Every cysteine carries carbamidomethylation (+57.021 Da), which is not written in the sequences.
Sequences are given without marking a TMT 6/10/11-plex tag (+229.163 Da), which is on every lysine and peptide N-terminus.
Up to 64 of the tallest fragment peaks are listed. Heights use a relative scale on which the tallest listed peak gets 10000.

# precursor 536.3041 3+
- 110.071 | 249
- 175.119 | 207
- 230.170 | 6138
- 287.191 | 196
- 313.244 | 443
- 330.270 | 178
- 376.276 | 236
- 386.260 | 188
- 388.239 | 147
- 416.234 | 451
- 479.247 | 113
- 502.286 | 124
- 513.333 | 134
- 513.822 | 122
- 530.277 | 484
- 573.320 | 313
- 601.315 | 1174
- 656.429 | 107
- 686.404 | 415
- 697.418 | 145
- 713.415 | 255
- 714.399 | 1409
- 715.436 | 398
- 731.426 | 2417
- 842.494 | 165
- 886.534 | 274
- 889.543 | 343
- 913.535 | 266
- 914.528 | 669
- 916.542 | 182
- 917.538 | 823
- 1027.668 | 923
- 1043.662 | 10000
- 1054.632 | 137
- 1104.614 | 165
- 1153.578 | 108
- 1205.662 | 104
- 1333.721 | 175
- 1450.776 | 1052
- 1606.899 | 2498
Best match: KQEMETQVR
Match probability: 90%
PTMs: only the fixed ones; Calculated monoisotopic mass: 1605.8914 Da; Precursor error: -0.6 ppm; Share of listed intensity explained: 27%; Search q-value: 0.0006; Measured neutral mass: 1605.890 Da; Order taken from the database: K1-E5
Identified fragments: 175.119 y1; 230.170 cleaved tag; 1104.614 b5; 1205.662 b6; 1333.721 b7; 1606.899 prec

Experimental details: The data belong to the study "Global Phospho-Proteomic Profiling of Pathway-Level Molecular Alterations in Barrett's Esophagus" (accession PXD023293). Sample: Homo sapiens. Recorded for this sample: material: esophageal biopsy; multiplexed: Barrett's esophagus, paired adjacent normal and non-Barrett's control biopsies. Proteins were digested with trypsin. Measured on Q Exactive HF-X. Peaks come from MaxQuant's processed lists, in which most multiply charged fragments are given as 1+.